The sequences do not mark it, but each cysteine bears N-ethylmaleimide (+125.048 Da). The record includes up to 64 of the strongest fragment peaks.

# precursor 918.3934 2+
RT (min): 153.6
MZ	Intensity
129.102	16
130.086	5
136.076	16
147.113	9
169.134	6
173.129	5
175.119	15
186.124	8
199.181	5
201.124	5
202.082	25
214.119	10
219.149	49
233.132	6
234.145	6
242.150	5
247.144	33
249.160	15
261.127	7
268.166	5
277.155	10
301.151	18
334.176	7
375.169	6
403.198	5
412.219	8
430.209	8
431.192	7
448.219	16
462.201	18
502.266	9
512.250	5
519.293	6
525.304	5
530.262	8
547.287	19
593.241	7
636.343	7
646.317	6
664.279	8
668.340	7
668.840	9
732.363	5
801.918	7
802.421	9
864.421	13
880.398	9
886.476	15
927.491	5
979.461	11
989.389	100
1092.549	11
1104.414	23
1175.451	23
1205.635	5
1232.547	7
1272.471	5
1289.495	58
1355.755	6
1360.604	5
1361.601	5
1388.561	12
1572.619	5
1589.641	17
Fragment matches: 147.113: y1, 234.145: y2, 462.201: y3, 593.241: y4, 664.279: y5, 989.389: y7, 1104.414: y8, 1175.451: y9, 1289.495: y10, 1388.561: y11, 1589.641: y13, 247.144: b2, 334.176: b3, 448.219: b4, 547.287: b5, 732.363: b7, 129.102: y1-H2O, 130.086: y1-NH3, 1272.471: y10-NH3, 1572.619: y13-NH3, 430.209: b4-H2O, 431.192: b4-NH3, 530.262: b5-NH3, 219.149: a2, 519.293: a5, 186.124: NV-CO internal, 202.082: SN internal, 214.119: NV internal, 301.151: VSN internal
Best candidate: FVSNVNADPCAMCSK (very strong, 99%)
Monoisotopic mass: 1834.7688 Da | Mass error: +1.9 ppm | Bond coverage: 12 of 14 | Order not fixed by the main ion series: F1-V2, P9-C10

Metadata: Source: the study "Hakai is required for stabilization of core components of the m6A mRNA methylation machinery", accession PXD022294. The sample was obtained from Drosophila melanogaster. The study asks how the E3 ubiquitin ligase Hakai contributes to the m6A mRNA methyltransferase complex in Drosophila S2R+ cells. Proteome analyses compared Hakai-depleted cells with lacZ dsRNA control cells using SILAC forward and reverse label swaps, and label-free proteomes were acquired for control knockdowns. Experimental condition: strain: S2R+; material: cells; genotype: control knockdown (lacZ dsRNA). Digestion: trypsin. The instrument was Q Exactive Plus, and the fragmentation method was HCD.